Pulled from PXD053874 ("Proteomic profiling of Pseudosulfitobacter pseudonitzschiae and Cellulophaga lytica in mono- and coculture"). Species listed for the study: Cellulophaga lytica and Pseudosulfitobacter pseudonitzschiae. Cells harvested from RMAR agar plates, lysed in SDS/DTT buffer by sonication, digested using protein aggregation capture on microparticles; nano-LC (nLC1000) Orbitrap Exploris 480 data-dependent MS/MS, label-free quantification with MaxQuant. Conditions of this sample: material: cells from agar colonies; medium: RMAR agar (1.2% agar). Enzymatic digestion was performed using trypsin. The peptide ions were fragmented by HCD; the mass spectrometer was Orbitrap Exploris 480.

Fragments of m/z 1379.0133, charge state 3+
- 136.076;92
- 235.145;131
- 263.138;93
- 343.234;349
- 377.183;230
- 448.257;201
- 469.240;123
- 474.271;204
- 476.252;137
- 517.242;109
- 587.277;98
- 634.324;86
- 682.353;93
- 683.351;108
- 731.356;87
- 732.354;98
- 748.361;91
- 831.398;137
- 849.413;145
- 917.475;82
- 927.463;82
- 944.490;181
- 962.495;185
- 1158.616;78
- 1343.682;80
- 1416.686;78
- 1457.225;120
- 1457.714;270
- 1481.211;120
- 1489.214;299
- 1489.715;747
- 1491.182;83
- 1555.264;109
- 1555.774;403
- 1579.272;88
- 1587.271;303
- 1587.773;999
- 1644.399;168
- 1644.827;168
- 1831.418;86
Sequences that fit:
  YVGGVSANTLPVPMMNIINGGSHSDAPIAFQEFM(ox)VMPVK (confidence 0.40)
  YVGGVSANTLPVPMM(ox)NIINGGSHSDAPIAFQEFMVMPVK (confidence 0.25)
  YVGGVSANTLPVPM(ox)MNIINGGSHSDAPIAFQEFMVMPVK (confidence 0.20)
The site of the modification is ambiguous.
Protein's organism: Cellulophaga lytica; Measured neutral mass: 4134.018 Da
Matched peaks, assuming the first:
* 343.234 = y(3)
* 474.271 = y(4)
* 1489.214 = y(27)^2+
* 1587.271 = y(29)^2+
* 263.138 = b(2)
* 377.183 = b(4)
* 476.252 = b(5)
* 634.324 = b(7)
* 748.361 = b(8)
* 849.413 = b(9)
* 962.495 = b(10)
* 1158.616 = b(12)
* 1555.264 = y(29)-64^2+
* 831.398 = b(9)-18
* 944.490 = b(10)-18
* 235.145 = a(2)
* 448.257 = a(5)
* 136.076 = immonium Y
* 1489.715 = y(27)^2+ isotope
* 1587.773 = y(29)^2+ isotope